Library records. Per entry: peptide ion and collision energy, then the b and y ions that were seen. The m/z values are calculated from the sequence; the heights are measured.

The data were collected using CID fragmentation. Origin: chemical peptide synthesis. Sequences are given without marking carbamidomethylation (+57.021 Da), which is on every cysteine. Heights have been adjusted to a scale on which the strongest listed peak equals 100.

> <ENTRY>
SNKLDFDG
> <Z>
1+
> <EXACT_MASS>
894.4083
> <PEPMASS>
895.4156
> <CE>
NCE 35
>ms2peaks
330.18(5) <b3>
338.13(1) <y3>
443.26(17) <b4>
558.29(32) <b5>
566.25(3) <y5>
694.34(33) <y6>
705.36(48) <b6>
820.38(100) <b7>

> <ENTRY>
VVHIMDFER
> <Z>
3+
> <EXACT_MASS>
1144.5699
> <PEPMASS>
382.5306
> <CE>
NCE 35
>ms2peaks
168.61(5) <b3++>
175.12(9) <y1>
199.14(5) <b2>
225.15(2) <b4++>
226.12(21) <y3++>
283.63(10) <y4++>
290.67(13) <b5++>
304.16(85) <y2>
336.20(23) <b3>
348.18(51) <b6++>
349.15(12) <y5++>
405.69(5) <y6++>
421.72(8) <b7++>
449.29(11) <b4>
451.23(49) <y3>
474.22(32) <y7++>
486.24(5) <b8++>
523.76(100) <y8++>
566.26(69) <y4>
580.33(13) <b5>
695.35(14) <b6>
697.30(1) <y5>
810.38(3) <y6>

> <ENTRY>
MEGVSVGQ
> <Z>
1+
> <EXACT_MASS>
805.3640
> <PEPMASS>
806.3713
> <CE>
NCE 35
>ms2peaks
261.09(6) <b2>
303.17(3) <y3>
318.11(26) <b3>
390.20(41) <y4>
417.18(14) <b4>
489.27(6) <y5>
504.21(23) <b5>
546.29(33) <y6>
603.28(100) <b6>
660.30(33) <b7>
675.33(6) <y7>

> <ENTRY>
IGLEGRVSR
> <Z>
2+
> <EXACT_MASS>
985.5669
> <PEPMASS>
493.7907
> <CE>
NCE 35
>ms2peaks
171.11(11) <b2>
175.12(30) <y1>
259.16(2) <y4++>
262.15(13) <y2>
284.20(10) <b3>
287.67(100) <y5++>
313.68(2) <b6++>
352.20(10) <y6++>
361.22(29) <y3>
363.22(4) <b7++>
406.73(6) <b8++>
408.74(22) <y7++>
413.24(11) <b4>
437.25(62) <y8++>
470.26(11) <b5>
517.32(3) <y4>
574.34(20) <y5>
626.36(17) <b6>
703.38(8) <y6>
725.43(7) <b7>
812.46(30) <b8>
816.47(2) <y7>
873.49(5) <y8>

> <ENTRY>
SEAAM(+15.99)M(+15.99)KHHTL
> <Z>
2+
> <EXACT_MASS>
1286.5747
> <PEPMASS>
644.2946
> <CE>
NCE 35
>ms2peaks
217.08(1) <b2>
233.15(2) <y2>
288.12(1) <b3>
370.21(6) <y3>
465.22(1) <y7++>
500.74(3) <y8++>
506.19(1) <b5>
507.27(10) <y4>
528.22(14) <b9++>
536.26(20) <y9++>
578.75(18) <b10++>
600.78(4) <y10++>
635.36(100) <y5>
653.23(1) <b6>
781.32(4) <b7>
782.40(3) <y6>
929.43(2) <y7>

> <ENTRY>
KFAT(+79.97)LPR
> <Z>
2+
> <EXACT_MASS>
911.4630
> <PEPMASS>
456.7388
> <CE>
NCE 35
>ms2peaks
175.12(14) <y1>
272.17(74) <y2>
276.17(20) <b2>
283.64(2) <y4++>
319.16(2) <y5++>
347.21(12) <b3>
369.68(4) <b6++>
385.26(100) <y3>
392.69(13) <y6++>
528.22(10) <b4>
566.27(6) <y4>
637.31(19) <y5>
641.31(15) <b5>
738.36(3) <b6>
784.38(71) <y6>

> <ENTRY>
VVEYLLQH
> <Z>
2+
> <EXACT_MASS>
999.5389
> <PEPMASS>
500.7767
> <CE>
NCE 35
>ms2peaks
156.08(11) <y1>
199.14(29) <b2>
255.66(1) <y4++>
284.14(6) <y2>
328.19(11) <b3>
397.22(19) <y3>
401.71(8) <y6++>
451.24(7) <y7++>
491.25(100) <b4>
510.30(9) <y4>
604.33(14) <b5>
673.37(31) <y5>
717.42(8) <b6>
802.41(85) <y6>
845.48(9) <b7>
901.48(3) <y7>

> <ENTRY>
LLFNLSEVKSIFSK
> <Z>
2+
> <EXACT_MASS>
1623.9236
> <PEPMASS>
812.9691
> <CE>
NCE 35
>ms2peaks
234.14(4) <y2>
374.24(29) <b3>
381.21(35) <y3>
469.27(2) <y8++>
488.29(1) <b4>
494.30(13) <y4>
566.32(2) <b10++>
569.33(12) <y10++>
581.33(71) <y5>
601.37(1) <b5>
622.87(1) <b11++>
626.35(14) <y11++>
696.40(2) <b12++>
699.89(100) <y12++>
709.42(3) <y6>
756.43(44) <y13++>
937.54(1) <y8>
1024.57(1) <y9>
1044.61(39) <b9>
1131.64(8) <b10>
1137.65(5) <y10>
1244.72(18) <b11>
1251.69(20) <y11>
1391.79(15) <b12>
1398.76(8) <y12>
1478.83(8) <b13>

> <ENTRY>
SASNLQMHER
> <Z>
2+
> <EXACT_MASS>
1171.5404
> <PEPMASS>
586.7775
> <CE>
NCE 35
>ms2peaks
175.12(6) <y1>
246.11(2) <b3>
304.16(21) <y2>
360.15(5) <b4>
407.21(10) <y6++>
435.20(1) <b8++>
441.22(44) <y3>
464.23(25) <y7++>
473.24(21) <b5>
499.72(20) <b9++>
507.74(100) <y8++>
543.26(11) <y9++>
572.26(61) <y4>
601.29(2) <b6>
700.32(81) <y5>
732.33(5) <b7>
813.40(30) <y6>
869.39(19) <b8>
927.45(17) <y7>
998.44(17) <b9>
1014.48(16) <y8>